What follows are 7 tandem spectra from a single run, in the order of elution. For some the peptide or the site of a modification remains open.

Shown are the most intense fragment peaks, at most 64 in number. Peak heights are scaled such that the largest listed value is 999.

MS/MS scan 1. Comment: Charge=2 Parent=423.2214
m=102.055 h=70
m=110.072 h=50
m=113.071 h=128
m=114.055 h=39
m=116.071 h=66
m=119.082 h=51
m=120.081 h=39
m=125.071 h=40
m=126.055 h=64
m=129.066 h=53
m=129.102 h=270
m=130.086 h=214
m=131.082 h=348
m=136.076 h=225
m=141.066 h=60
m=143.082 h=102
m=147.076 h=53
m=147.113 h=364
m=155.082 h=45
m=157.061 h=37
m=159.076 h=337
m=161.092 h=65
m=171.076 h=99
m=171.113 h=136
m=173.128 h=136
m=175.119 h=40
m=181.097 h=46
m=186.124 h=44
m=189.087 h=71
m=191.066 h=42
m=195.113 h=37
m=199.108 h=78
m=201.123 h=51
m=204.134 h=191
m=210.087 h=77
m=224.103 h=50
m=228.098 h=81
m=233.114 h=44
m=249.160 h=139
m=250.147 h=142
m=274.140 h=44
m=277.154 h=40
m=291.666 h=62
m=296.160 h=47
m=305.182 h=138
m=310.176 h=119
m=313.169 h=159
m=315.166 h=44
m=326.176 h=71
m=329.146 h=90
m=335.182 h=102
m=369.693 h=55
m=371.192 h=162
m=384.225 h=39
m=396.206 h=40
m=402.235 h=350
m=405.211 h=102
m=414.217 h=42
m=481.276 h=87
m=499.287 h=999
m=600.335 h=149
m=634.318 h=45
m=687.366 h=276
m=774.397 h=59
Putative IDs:
1) ASSTPPTGK (secure)
Calculated mass: 844.4290 Da; Explained intensity: 67%; Bonds covered: 8 of 8; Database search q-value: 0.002; Neutral mass: 844.428 Da; Residues whose order the peaks leave open: none
Peak assignments: 499.287 [y5], 147.113 [y1], 402.235 [y4], 131.082 [a2], 159.076 [b2], 687.366 [y7], 129.102 [y1-H2O], 130.086 [y1-NH3], 204.134 [y2], 600.335 [y6], 250.147 [y5++], 305.182 [y3], 171.113 [internal TP-CO], 335.182 [y7-H2O++], 171.076 [internal ST-H2O], 329.146 [b4-H2O], 481.276 [y5-H2O], 228.098 [b3-H2O], 199.108 [internal TP], 189.087 [internal ST], 161.092 [internal ST-CO], 291.666 [y6-H2O++], 141.066 [b2-H2O], 774.397 [y8], 296.160 [internal TPP], 181.097 [internal TP-H2O], 186.124 [y2-H2O], 414.217 [prec-H2O++], 384.225 [y4-H2O], 195.113 [internal PP]

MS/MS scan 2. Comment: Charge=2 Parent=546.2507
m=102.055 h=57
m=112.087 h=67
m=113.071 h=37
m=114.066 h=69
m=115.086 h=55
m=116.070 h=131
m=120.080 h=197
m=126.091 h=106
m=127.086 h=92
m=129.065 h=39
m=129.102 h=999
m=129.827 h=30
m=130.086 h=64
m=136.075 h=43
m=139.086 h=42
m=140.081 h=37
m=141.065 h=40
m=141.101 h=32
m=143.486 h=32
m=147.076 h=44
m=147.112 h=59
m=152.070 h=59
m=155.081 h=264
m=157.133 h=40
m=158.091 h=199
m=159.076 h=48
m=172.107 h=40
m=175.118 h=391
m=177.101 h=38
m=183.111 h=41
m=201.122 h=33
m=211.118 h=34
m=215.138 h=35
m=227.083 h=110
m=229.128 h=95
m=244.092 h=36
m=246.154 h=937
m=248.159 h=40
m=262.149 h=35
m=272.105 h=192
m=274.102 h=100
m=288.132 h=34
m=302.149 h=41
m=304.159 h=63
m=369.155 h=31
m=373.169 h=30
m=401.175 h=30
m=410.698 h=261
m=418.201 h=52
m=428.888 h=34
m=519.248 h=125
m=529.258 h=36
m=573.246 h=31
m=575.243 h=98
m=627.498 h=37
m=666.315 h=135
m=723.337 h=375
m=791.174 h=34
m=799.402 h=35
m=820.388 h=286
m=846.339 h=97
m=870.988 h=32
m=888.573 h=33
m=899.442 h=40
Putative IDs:
1) C(pyrocam)KPGFTGDAR (favoured)
Neutral mass: 1090.487 Da
Peak assignments: 246.154 [y2], 175.118 [y1], 723.337 [y7], 820.388 [y8], 155.081 [internal PG], 410.698 [y8++], 158.091 [y1-NH3], 120.080 [imm. F], 272.105 [b2], 666.315 [y6], 519.248 [y5], 274.102 [internal TGD], 575.243 [internal PGFTGD], 846.339 [b8], 229.128 [y2-NH3], 127.086 [internal PG-CO], 112.087 [imm. R-NH3], 418.201 [y4], 159.076 [internal TG], 302.149 [internal PGF], 141.065 [internal TG-H2O], 244.092 [internal GDA], 369.155 [b3], 573.246 [b5], 401.175 [y4-NH3]

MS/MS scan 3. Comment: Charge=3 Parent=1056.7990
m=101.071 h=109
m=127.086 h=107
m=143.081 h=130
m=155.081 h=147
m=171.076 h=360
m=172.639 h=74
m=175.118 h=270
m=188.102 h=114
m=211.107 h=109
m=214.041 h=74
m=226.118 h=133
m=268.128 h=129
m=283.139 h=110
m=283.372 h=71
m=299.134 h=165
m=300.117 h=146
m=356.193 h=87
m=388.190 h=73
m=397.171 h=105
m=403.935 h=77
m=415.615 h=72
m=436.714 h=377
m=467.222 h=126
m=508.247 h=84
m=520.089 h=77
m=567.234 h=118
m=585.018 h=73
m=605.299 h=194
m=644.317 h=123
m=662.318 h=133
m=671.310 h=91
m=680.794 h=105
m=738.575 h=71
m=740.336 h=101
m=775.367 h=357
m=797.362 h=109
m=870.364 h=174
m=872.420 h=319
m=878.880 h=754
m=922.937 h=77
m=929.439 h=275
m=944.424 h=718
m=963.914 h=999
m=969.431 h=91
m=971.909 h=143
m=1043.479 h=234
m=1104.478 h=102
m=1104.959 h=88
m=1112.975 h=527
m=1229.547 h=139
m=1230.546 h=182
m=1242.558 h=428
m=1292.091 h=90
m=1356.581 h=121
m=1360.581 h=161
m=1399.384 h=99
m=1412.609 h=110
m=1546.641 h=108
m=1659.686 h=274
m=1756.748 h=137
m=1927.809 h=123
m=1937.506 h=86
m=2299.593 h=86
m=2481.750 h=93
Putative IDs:
1) IC(cam)PSGPQGFP(ox)GQP(ox)GPP(ox)GEMGENGPP(ox)GPP(ox)GYR (favoured)
Neutral mass: 3167.375 Da
Peak assignments: 963.914 [y19++], 878.880 [y17++], 944.424 [b9], 1112.975 [y22++], 1242.558 [b12], 436.714 [y8++], 171.076 [internal P(ox)G], 775.367 [y7], 872.420 [y8], 929.439 [y9], 1659.686 [y16], 175.118 [y1], 1043.479 [y10], 605.299 [y5], 1230.546 [y12 isotope], 870.364 [y17-NH3++], 299.134 [internal P(ox)GQ], 1360.581 [y13], 155.081 [internal GP], 300.117 [internal P(ox)GE], 1229.547 [y12], 1756.748 [y17], 662.318 [y6], 226.118 [internal PQ], 143.081 [internal P(ox)G-CO], 268.128 [internal P(ox)GP], 467.222 [internal PSGPQ], 567.234 [internal P(ox)GPP(ox)GE], 283.139 [internal GPQ], 1412.609 [b14], 797.362 [b8], 101.071 [imm. Q], 211.107 [internal PP(ox)], 1546.641 [y15], 127.086 [internal GP-CO], 397.171 [internal PP(ox)GE], 680.794 [y13++], 1104.478 [y22-NH3++], 740.336 [b7], 508.247 [y4], 388.190 [y7++]

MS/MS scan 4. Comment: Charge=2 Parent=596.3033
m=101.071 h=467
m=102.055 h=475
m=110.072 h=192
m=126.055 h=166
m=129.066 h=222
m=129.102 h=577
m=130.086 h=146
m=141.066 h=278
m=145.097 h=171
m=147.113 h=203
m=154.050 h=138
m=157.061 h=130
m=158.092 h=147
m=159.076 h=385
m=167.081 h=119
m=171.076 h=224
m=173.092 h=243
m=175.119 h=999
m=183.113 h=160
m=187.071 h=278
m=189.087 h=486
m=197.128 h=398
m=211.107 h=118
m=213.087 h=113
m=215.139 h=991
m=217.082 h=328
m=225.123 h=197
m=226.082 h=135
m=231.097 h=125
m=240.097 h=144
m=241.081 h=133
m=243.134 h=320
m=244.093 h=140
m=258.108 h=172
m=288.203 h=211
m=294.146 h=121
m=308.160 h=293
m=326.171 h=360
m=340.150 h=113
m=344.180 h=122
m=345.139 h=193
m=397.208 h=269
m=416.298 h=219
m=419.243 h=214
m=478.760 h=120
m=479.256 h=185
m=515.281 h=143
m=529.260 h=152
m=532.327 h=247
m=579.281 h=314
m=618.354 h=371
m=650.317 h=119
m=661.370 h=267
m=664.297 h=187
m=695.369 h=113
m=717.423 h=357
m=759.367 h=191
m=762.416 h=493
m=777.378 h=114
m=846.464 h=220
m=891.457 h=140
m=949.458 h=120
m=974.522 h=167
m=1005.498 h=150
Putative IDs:
1) SEQEVSDLKR with an M+1 precursor (secure)
Calculated mass: 1189.5939 Da; Explained intensity: 30%; Bonds covered: 6 of 9; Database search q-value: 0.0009; Neutral mass: 1190.592 Da (M+1 peak); Residues whose order the peaks leave open: S1-E2, S6-D7, L8-K9
Peak assignments: 175.119 [y1], 189.087 [a2], 102.055 [imm. E], 101.071 [imm. Q], 618.354 [y5], 717.423 [y6], 217.082 [b2], 846.464 [y7], 416.298 [y3], 345.139 [b3], 479.256 [y8-NH3++], 974.522 [y8], 158.092 [y1-NH3], 478.760 [y8-H2O++]

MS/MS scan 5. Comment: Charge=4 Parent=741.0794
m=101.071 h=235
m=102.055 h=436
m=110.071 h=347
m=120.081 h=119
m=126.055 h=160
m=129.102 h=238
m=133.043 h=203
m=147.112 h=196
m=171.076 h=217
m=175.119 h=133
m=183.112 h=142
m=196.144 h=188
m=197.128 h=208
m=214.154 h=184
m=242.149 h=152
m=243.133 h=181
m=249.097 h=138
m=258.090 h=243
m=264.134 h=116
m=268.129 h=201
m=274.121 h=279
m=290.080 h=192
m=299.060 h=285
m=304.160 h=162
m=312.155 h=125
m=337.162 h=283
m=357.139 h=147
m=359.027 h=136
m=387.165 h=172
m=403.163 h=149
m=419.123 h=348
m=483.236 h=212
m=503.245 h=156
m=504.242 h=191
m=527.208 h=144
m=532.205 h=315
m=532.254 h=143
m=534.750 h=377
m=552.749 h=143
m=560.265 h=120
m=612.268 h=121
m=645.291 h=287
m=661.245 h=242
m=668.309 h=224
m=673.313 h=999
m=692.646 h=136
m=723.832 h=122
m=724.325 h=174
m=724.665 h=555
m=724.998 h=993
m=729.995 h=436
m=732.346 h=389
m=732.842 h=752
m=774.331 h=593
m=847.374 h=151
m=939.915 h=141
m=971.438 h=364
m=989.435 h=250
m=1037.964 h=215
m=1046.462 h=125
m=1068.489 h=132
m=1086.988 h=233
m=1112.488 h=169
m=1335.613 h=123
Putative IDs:
1) IC(cam)EELEP(ox)PPC(cam)KPC(cam)PP(ox)GPP(ox)GQP(ox)GPSGDK (uncertain)
2) IC(cam)EELEPP(ox)PC(cam)KPC(cam)PP(ox)GPP(ox)GQP(ox)GPSGDK (outside chance)
The peaks do not settle the modification site.
Neutral mass: 2960.288 Da
Peak assignments under the best match: 673.313 [y7], 774.331 [b6], 102.055 [imm. E], 729.995 [y21+++], 534.750 [y11++], 971.438 [y10], 419.123 [internal C(cam)EE], 532.205 [b4], 645.291 [b5], 337.162 [y7++], 274.121 [b2], 989.435 [y19++], 129.102 [y1-H2O], 101.071 [imm. Q], 668.309 [y14++], 1037.964 [y20++], 483.236 [internal PPC(cam)K], 133.043 [imm. C(cam)], 268.129 [internal PP(ox)G], 147.112 [y1], 503.245 [y5], 403.163 [b3], 357.139 [internal PSGD], 527.208 [internal P(ox)GPSGD], 1068.489 [y11], 1335.613 [y14], 560.265 [y6]

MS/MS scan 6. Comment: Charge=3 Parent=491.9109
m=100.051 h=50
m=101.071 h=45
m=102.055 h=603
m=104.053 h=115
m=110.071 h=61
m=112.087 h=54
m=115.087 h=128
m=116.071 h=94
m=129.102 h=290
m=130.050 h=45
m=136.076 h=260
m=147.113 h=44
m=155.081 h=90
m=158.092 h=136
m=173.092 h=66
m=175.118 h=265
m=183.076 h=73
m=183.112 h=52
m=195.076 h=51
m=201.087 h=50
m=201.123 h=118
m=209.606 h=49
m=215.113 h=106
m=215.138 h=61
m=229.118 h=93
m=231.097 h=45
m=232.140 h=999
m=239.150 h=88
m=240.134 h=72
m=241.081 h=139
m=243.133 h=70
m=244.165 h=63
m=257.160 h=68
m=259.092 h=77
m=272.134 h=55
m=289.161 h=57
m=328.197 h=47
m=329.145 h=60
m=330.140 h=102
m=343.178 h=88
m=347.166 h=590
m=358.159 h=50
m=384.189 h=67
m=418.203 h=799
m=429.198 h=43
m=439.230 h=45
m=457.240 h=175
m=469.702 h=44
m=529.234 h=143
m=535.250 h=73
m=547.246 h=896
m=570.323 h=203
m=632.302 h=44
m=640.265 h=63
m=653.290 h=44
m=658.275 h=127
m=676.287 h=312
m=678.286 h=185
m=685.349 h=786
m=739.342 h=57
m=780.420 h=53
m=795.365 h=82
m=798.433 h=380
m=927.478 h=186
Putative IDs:
1) KQAEIDLEEAN(deam)GR (secure)
Calculated mass: 1472.7107 Da; Explained intensity: 80%; Bonds covered: 11 of 12; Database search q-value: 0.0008; Neutral mass: 1472.711 Da; Residues whose order the peaks leave open: K1-Q2
Peak assignments: 232.140 [y2], 547.246 [y5], 418.203 [y4], 685.349 [b6], 102.055 [imm. E], 347.166 [y3], 798.433 [b7], 676.287 [y6], 175.118 [y1], 570.323 [b5], 927.478 [b8], 457.240 [b4], 529.234 [y5-H2O], 241.081 [internal EE-H2O], 158.092 [y1-NH3], 658.275 [y6-H2O], 201.123 [internal ID-CO], 215.113 [y2-NH3], 330.140 [y3-NH3], 229.118 [internal ID], 239.150 [b2-H2O], 343.178 [b6++], 259.092 [internal EE], 183.076 [internal AE-H2O], 240.134 [b2-NH3], 243.133 [internal EI], 257.160 [b2], 173.092 [internal AE-CO], 215.138 [internal EI-CO], 329.145 [internal QAE], 112.087 [imm. R-NH3], 780.420 [b7-H2O], 201.087 [internal AE], 358.159 [internal EID], 209.606 [y4++], 328.197 [b3], 439.230 [b4-H2O], 231.097 [internal EE-CO], 101.071 [imm. Q], 429.198 [internal AEID]

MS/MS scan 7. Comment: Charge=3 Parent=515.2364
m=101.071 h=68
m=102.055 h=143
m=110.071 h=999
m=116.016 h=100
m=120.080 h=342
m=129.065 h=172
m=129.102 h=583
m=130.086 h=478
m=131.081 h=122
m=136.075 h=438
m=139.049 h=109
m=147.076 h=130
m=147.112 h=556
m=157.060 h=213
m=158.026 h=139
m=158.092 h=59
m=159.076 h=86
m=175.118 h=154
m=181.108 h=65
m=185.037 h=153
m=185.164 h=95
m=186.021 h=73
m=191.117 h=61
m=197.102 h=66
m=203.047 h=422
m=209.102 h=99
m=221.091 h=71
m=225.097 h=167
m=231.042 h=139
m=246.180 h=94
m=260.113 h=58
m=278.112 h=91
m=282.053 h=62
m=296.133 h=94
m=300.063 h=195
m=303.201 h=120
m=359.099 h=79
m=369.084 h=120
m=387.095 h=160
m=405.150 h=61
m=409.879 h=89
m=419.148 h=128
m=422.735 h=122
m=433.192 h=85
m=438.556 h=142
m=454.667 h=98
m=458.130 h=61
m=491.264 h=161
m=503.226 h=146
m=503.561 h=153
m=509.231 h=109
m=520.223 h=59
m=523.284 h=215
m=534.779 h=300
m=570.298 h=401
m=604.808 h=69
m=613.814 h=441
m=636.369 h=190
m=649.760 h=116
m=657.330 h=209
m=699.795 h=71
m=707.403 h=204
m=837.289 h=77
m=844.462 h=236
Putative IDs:
1) C(pyrocam)SSSASHHALGYGVK (favoured)
Neutral mass: 1542.687 Da
Peak assignments: 110.071 [imm. H], 129.102 [y1-H2O], 147.112 [y1], 130.086 [y1-NH3], 613.814 [y12++], 136.075 [imm. Y], 203.047 [a2], 570.298 [y11++], 534.779 [y10++], 844.462 [y8], 523.284 [y5], 657.330 [y13++], 707.403 [y7], 300.063 [b3-H2O], 636.369 [y6], 225.097 [internal SH], 491.264 [y9++], 387.095 [b4-H2O], 438.556 [y13+++], 231.042 [b2], 419.148 [b8++], 131.081 [internal SA-CO], 422.735 [y8++], 303.201 [y3], 649.760 [b13++], 509.231 [prec-H2O+++], 116.016 [a1], 209.102 [internal HA], 454.667 [b9++], 296.133 [internal ASH], 246.180 [y2], 278.112 [internal GYG], 159.076 [internal SA], 433.192 [internal ASHH], 837.289 [b8], 221.091 [internal GY], 604.808 [y12-H2O++], 197.102 [internal SH-CO], 181.108 [internal HA-CO], 458.130 [b5-H2O]

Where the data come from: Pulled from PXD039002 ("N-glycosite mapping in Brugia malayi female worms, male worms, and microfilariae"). Sample: Brugia malayi. The study maps N-linked glycosylation sites across the proteome of the filarial parasite Brugia malayi at three host stages: adult female worms, adult male worms and microfilariae. Tryptic peptides were deglycosylated with PNGase F in 18O water, either without enrichment (total) or after Fbs1-GYR enrichment of N-glycopeptides. Each stage sample was a pooled lysate analysed in technical triplicate. Sample details: material: whole worms; time: adult male; treatment: PNGase F deglycosylation in 18O water; extract: total tryptic peptides (no enrichment). Proteins were proteolysed with trypsin. Instrument used: Q Exactive.